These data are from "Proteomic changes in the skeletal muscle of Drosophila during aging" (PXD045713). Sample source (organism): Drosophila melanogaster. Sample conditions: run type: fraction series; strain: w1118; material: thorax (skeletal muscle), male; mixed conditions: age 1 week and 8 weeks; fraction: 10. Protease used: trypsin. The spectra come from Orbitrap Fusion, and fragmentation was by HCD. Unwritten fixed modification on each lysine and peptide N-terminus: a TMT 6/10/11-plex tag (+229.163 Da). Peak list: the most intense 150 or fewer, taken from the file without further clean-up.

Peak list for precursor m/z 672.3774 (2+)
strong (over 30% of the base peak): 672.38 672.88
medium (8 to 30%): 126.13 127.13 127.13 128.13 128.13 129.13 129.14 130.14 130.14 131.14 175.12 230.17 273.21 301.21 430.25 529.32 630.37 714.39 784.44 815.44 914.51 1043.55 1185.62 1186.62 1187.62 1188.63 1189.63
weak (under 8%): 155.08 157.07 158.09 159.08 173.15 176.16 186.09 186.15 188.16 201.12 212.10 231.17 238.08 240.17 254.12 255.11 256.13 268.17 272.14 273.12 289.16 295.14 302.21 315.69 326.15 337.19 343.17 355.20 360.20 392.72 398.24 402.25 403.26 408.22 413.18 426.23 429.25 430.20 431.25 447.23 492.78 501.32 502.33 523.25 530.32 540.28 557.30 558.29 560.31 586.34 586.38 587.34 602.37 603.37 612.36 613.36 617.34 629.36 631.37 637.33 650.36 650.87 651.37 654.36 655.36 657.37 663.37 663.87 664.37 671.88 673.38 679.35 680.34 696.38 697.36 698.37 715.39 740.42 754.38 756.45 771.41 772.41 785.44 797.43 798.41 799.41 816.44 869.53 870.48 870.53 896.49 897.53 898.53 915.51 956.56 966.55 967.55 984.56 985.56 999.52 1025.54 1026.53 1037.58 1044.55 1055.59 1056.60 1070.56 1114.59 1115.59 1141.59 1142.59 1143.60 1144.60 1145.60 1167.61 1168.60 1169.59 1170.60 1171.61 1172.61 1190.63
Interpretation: AEVTPGLSANR
Match confidence: 99%
Calculated monoisotopic mass: 1342.7408 Da
Bonds covered: 10 of 10
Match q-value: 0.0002
Order not fixed by the main ion series: none
Peak identities: 126.13 tag reporter, 127.13 tag reporter, 127.13 tag reporter, 128.13 tag reporter, 128.13 tag reporter, 129.13 tag reporter, 129.14 tag reporter, 130.14 tag reporter, 130.14 tag reporter, 131.14 tag reporter, 155.08 PG internal, 158.09 y1-NH3, 159.08 SA internal, 175.12 y1, 186.09 AN internal, 201.12 VT internal, 230.17 cleaved tag, 231.17 cleaved tag isotope, 255.11 SAN-H2O internal, 256.13 TPG internal, 268.17 PGL internal, 272.14 y2-NH3, 273.12 SAN internal, 273.21 a1, 289.16 y2, 301.21 b1, 302.21 b1 isotope, 343.17 y3-NH3, 355.20 VTPG internal, 360.20 y3, 402.25 a2, 403.26 a2 isotope, 408.22 y8++, 426.23 PGLSA internal, 430.20 y4-NH3, 430.25 b2, 431.25 b2 isotope, 447.23 y4, 501.32 a3, 502.33 a3 isotope, 529.32 b3, 530.32 b3 isotope, 540.28 PGLSAN internal, 560.31 y5, 602.37 a4, 603.37 a4 isotope, 612.36 b4-H2O, 613.36 b4-H2O isotope, 617.34 y6, 630.37 b4, 631.37 b4 isotope, 663.37 prec-H2O++, 663.87 prec-H2O++ isotope, 664.37 prec-H2O++ 2nd isotope, 672.38 prec++, 672.88 prec++ isotope, 673.38 prec++ 2nd isotope, 696.38 y7-H2O, 697.36 y7-NH3, 698.37 y7-NH3 isotope, 714.39 y7, 715.39 y7 isotope, 756.45 a6, 784.44 b6, 785.44 b6 isotope, 797.43 y8-H2O, 798.41 y8-NH3, 799.41 y8-NH3 isotope, 815.44 y8, 816.44 y8 isotope, 869.53 a7, 870.53 a7 isotope, 896.49 y9-H2O, 897.53 b7, 898.53 b7 isotope, 914.51 y9, 915.51 y9 isotope, 956.56 a8, 966.55 b8-H2O, 967.55 b8-H2O isotope, 984.56 b8, 985.56 b8 isotope, 1025.54 y10-H2O, 1026.53 y10-H2O isotope, 1037.58 b9-H2O, 1043.55 y10, 1044.55 y10 isotope, 1055.59 b9, 1056.60 b9 isotope